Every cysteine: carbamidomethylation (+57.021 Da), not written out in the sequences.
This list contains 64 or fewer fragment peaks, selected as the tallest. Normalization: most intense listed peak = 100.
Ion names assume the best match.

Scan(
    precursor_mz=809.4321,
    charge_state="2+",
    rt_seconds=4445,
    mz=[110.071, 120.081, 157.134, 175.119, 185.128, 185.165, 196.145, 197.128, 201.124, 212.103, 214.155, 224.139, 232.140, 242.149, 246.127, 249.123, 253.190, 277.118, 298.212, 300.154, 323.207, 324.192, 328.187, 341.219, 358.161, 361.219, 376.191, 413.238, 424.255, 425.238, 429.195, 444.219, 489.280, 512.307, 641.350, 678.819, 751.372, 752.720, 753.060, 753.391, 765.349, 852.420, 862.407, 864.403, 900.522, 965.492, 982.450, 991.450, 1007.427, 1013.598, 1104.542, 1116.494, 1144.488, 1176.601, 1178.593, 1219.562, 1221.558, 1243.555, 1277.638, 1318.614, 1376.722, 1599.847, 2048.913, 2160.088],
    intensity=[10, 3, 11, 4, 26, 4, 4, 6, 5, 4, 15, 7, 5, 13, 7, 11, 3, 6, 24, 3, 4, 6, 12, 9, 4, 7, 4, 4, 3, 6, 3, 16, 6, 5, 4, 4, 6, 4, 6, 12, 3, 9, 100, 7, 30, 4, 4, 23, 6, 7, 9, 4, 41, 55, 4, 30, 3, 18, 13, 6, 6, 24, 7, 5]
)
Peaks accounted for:
120.081 imm. F
175.119 y1
214.155 a2
224.139 b2-H2O
242.149 b2
323.207 b3-H2O
324.192 b3-NH3
341.219 b3
376.191 y3
424.255 b4-H2O
425.238 b4-NH3
489.280 y4
751.372 y6
852.420 y7
965.492 y8
1176.601 y10
1277.638 y11
1376.722 y12
Proposed sequence: QLVTPNLTFDISNR (99%)
Precursor error: -1.6 ppm; Cleavages seen: 9 of 13; Species: Drosophila melanogaster; Neutral mass: 1616.850 Da; Order not fixed by the main ion series: Q1-L2, P5-N6, F9-D10, S12-N13
Probable second peptide in the scan: AILVDLEPGTMDSVR, charge 2, m/z 808.42; its peaks: b2 185.128, b3 298.212, y3 361.219, b5 512.307, y8 862.407, y9 991.450, y11 1219.562

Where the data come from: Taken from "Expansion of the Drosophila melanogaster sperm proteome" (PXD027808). The sample was sourced from Drosophila melanogaster. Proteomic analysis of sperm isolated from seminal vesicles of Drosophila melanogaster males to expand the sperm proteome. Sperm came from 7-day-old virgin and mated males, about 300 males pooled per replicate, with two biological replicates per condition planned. The protease here was trypsin. Run on Q Exactive.